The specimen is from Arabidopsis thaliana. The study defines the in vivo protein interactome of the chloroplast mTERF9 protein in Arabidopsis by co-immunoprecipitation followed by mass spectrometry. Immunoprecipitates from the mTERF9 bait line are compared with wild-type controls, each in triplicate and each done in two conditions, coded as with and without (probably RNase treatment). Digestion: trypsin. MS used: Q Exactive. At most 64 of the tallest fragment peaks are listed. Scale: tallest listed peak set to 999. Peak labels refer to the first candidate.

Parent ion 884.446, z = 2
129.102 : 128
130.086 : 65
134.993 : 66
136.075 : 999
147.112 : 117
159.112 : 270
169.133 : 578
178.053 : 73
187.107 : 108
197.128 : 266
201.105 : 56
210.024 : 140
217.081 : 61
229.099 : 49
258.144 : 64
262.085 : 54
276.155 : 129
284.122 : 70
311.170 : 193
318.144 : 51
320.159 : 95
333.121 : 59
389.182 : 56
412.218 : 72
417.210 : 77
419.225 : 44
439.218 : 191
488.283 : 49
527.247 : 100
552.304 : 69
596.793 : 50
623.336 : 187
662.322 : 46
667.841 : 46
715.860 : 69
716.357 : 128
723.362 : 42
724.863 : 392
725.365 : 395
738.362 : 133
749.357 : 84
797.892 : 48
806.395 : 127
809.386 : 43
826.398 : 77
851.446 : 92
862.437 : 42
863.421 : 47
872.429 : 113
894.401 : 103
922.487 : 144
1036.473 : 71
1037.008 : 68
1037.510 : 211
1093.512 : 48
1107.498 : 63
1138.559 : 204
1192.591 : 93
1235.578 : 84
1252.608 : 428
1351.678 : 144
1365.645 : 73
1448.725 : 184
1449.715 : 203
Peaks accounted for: 147.112 [y1 +K], 276.155 [y2 +E], 439.218 [y3 +Y], 552.304 [y4 +L], 623.336 [y5 +A], 738.362 [y6 +D], 851.446 [y7 +L], 922.487 [y8 +A], 1037.510 [y9 +D], 1138.559 [y10 +T], 1252.608 [y11 +N], 1351.678 [y12 +V], 1448.725 [y13 +P], 724.863 [y13++], 806.395 [y14++ +Y], 320.159 [b3 +VGY], 417.210 [b4 +P], 130.086 [y1-NH3], 258.144 [y2-H2O], 1235.578 [y11-NH3], 715.860 [y13-H2O++], 716.357 [y13-NH3++], 797.892 [y14-NH3++], 826.398 [y15-NH3++], 129.102 [a2], 169.133 [internal PV-CO], 197.128 [internal PV], 217.081 [internal TD], 311.170 [internal PVN], 318.144 [internal GYP], 412.218 [internal PVNT], 527.247 [internal PVNTD], 136.075 [immonium Y], 725.365 [y13++ 13C]
First choice: VGYPVNTDALDALYEK
Chance of being right: 0.99
Other possibilities: none
Chemical formula: C80H122N18O27
Monoisotopic mass: 1766.8727 Da
Explained intensity: 73%
Bond coverage: 14 of 15
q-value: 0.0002
Observed mass: 1766.877 Da
Stretches of unproven order: V1-G2